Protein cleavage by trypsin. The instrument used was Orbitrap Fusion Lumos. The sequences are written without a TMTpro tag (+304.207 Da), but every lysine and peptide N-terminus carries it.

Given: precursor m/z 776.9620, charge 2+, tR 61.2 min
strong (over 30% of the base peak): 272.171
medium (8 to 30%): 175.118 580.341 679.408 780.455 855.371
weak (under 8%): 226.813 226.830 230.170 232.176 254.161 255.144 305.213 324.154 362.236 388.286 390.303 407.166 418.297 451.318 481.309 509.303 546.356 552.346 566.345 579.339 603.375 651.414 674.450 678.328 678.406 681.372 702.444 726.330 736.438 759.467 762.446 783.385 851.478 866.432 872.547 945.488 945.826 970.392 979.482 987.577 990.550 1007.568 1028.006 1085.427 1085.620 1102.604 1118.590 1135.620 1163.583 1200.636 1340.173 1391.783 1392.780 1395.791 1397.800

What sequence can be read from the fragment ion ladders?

The neutral mass is 1551.909 Da for the 2+ precursor at m/z 776.9620.

y series, C-terminal residue first, counted from water plus a proton (19.018):
y1 451.318: +432.300 = K(+304.21)
y2 566.345: +115.027 = D
y3 681.372: +115.027 = a gap consistent with D
y5 851.478: +170.106 = a gap (could be A + V, or G + L/I, in either order)
y? 1007.568: +156.090 = a gap (could be R, or G + V, in either order)
y? 1135.620: +128.052 = Q
Remainder from the last y ion to MH+: 417.30 = L/I with the terminal +304.21

Here is the b series, read from the N-terminus and starting from a proton (1.007):
b1 418.297: +417.290 = L/I with the terminal +304.21
b2 546.356: +128.059 = Q
b3 603.375: +57.019 = G
b4 702.444: +99.069 = V
b5 759.467: +57.023 = G
b6 872.547: +113.080 = L/I
b7 987.577: +115.030 = a gap consistent with D
b8 1102.604: +115.027 = D
Remainder from the last b ion to MH+ minus water: 432.30 = K(+304.21)

Result: LQGVGL<gap 115.030>DK, incomplete where a mass is shown. Each L may be isoleucine.

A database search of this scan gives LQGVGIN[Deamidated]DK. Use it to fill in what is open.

115.030: N[Deamidated], 115.027 by calculation
The whole peptide comes to 1551.912 Da, against 1551.909 measured.

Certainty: very high, 99%
Peak identities:
- intact tag, 305.21
- a1, 390.30
- b1, 418.30
- y1, 451.32
- b2, 546.36
- y2, 566.35
- b3, 603.38
- a4, 674.45
- y3, 681.37
- b4, 702.44
- b5, 759.47
- y5, 851.48
- b6, 872.55
- b7, 987.58
- y7, 1007.57
- b8, 1102.60
- y8-NH3, 1118.59
- y8, 1135.62